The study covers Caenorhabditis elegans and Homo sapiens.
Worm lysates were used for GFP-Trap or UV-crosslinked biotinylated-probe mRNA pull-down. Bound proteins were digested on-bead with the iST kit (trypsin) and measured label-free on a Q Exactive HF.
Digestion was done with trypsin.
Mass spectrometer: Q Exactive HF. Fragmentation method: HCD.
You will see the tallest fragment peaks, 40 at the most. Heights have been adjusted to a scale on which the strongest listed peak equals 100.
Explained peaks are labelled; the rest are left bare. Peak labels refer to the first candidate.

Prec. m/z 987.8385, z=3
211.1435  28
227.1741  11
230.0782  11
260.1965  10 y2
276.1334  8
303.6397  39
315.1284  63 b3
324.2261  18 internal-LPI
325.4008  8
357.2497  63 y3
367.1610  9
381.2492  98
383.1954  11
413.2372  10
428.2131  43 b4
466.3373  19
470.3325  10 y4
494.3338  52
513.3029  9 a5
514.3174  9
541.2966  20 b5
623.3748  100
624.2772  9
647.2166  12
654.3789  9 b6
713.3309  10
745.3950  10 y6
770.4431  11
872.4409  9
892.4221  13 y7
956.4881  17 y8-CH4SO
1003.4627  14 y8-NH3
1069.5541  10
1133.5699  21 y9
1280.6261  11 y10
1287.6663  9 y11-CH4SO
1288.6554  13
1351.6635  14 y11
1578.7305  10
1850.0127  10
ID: GEQILLSDNAASLAVQAFLQM[Oxidation]C[Carbamidomethyl]N[Deamidated]LPIK (0.90)
PTMs: oxidation on M21, carbamidomethylation on C22 and deamidation on N23 | Monoisotopic mass: 2960.4987 Da | Precursor mass error: -1.7 ppm | Share of listed intensity explained: 41% | Cleavages seen: 12 of 26 | Protein: Metaxin-2 (MTX2, O75431) | Measured neutral mass: 2960.494 Da | Order not fixed by the main ion series: G1-Q3, S7-Q16, L19-Q20, C22-N23, I26-K27